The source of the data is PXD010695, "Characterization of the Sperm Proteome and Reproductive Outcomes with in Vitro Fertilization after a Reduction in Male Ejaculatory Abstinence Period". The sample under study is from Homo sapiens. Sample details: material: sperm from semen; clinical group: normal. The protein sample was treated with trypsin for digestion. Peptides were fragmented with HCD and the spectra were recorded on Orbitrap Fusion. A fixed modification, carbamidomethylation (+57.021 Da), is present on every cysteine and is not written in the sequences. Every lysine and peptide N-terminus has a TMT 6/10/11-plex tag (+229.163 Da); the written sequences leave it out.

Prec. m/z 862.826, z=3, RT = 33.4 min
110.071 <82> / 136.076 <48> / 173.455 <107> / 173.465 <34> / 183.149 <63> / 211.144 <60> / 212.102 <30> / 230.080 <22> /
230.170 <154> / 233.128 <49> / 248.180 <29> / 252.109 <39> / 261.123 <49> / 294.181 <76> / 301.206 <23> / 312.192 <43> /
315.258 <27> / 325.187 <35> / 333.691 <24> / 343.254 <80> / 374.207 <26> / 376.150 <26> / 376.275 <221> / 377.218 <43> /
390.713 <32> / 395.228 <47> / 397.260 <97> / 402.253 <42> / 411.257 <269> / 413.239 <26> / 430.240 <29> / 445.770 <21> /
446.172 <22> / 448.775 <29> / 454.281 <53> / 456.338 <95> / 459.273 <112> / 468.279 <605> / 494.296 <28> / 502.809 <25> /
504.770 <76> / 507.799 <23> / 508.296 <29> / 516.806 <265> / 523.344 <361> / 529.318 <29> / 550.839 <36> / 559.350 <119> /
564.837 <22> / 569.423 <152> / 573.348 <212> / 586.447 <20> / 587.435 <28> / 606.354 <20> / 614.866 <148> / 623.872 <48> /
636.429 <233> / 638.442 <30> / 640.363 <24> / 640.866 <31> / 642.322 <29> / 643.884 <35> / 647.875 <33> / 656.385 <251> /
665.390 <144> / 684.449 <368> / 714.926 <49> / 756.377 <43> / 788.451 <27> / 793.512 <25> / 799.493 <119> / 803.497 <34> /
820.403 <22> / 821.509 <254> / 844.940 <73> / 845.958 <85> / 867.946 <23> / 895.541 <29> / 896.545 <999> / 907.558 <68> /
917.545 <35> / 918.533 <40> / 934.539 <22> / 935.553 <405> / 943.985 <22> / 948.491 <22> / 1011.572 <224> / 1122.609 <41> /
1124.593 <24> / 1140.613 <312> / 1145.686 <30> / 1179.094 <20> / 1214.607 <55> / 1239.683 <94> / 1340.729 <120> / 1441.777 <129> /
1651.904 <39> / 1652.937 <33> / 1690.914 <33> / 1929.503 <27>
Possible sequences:
1. LILN[Deamidated]HNPLTTVEDPYLFK [99%]
Mods: deamidation on N4 | Formula: C116[13C]8H194N24[15N]2O33 | Calculated monoisotopic mass: 2585.4511 Da | Intensity explained: 80% | Cleavages seen: 17 of 17 | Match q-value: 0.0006 | Precursor neutral mass: 2585.456 Da
Labelled peaks:
- 376.28: y1 +K
- 523.34: y2 +F
- 636.43: y3 +L
- 799.49: y4 +Y
- 896.55: y5 +P
- 448.78: y5++
- 1011.57: y6 +D
- 1140.61: y7 +E
- 1239.68: y8 +V
- 1340.73: y9 +T
- 1441.78: y10 +T
- 1651.90: y12 +PL
- 1122.61: y17++
- 343.25: b1 +L
- 456.34: b2 +I
- 569.42: b3 +L
- 684.45: b4 +N[Deamidated]
- 821.51: b5 +H
- 411.26: b5++
- 935.55: b6 +N
- 468.28: b6++
- 516.81: b7++ +P
- 1145.69: b8 +L
- 573.35: b8++
- 623.87: b9++ +T
- 788.45: b12++ +TVE
- 1690.91: b13 +D
- 845.96: b13++
- 803.50: b5-H2O
- 402.25: b5-H2O++
- 917.55: b6-H2O
- 918.53: b6-NH3
- 459.27: b6-H2O++
- 507.80: b7-H2O++
- 508.30: b7-NH3++
- 564.84: b8-NH3++
- 614.87: b9-H2O++
- 665.39: b10-H2O++
- 714.93: b11-H2O++
- 315.26: a1
- 793.51: a5
- 907.56: a6
- 183.15: internal PL-CO
- 211.14: internal PL
- 212.10: internal NP
- 233.13: internal PY-CO
- 252.11: internal HN
- 261.12: internal PY
- 294.18: internal PLT-H2O
- 312.19: internal PLT
- 325.19: internal NPL
- 374.21: internal PYL
- 376.15: internal DPY
- 413.24: internal PLTT
- 110.07: immonium H
- 136.08: immonium Y
- 230.17: whole tag